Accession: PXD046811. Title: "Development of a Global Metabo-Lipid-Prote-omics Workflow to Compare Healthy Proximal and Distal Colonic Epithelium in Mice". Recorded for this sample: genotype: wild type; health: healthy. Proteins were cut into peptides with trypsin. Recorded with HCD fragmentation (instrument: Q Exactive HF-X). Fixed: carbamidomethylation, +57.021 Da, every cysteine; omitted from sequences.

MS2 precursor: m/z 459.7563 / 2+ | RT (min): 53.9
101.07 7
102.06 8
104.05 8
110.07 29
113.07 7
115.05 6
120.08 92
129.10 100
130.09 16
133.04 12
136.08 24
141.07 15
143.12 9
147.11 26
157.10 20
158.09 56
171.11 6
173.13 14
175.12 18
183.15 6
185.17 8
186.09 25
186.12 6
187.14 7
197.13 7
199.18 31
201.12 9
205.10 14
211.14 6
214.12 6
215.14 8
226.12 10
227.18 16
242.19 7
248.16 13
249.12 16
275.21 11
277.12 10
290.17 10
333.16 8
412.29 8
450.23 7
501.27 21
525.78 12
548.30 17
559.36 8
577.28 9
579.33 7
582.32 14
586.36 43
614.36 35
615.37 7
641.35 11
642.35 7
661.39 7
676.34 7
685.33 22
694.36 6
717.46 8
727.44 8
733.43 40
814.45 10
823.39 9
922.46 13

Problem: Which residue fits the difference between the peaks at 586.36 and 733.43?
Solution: The difference is 147.07, which corresponds to phenylalanine (F), residue mass 147.07.

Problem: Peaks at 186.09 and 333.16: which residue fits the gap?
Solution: Spacing 147.07 -> phenylalanine (F), residue mass 147.07.

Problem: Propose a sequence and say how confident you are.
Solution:
1) NAFGAPLTK (0.95)

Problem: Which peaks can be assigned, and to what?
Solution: 147.11 (y1 +K); 248.16 (y2 +T); 586.36 (y6); 733.43 (y7 +F); 186.09 (b2 +NA); 333.16 (b3 +F); 129.10 (y1-H2O); 130.09 (y1-NH3); 158.09 (a2); 226.12 (internal GAP); 120.08 (imm(F))

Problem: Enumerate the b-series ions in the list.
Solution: b2 and b3.

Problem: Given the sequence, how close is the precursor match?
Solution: That is an error of +1.1 ppm, since the calculated m/z is 459.7558.